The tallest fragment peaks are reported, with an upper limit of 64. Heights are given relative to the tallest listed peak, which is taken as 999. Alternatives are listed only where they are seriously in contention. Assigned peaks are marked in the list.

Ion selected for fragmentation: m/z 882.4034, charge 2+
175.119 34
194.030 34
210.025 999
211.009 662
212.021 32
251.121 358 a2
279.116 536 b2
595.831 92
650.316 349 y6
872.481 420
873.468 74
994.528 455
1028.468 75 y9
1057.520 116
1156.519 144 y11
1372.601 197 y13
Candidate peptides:
1. MFISEGATNYPSM[+15.9949]TAK (highly likely, 90%)
Calculated monoisotopic mass: 1762.7906 Da
Precursor error: +0.9 ppm
Matched intensity: 36%
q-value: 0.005
Organism: Pseudomonas putida
Precursor neutral mass: 1762.792 Da
Order not shown by the fragments: M1-F2, S4-E5, G6-A7, T8-Y10, P11-K16

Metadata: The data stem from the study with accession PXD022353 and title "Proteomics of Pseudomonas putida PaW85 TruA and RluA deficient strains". The sample originates from Pseudomonas putida KT2440. Sample details: strain: PaW85 (KT2440 isogenic); material: whole cells; genotype: rluA deletion; medium: M9 glucose + casamino acids; time: mid-log phase. The enzyme used for digestion was trypsin. The peptides were measured on LTQ Orbitrap XL.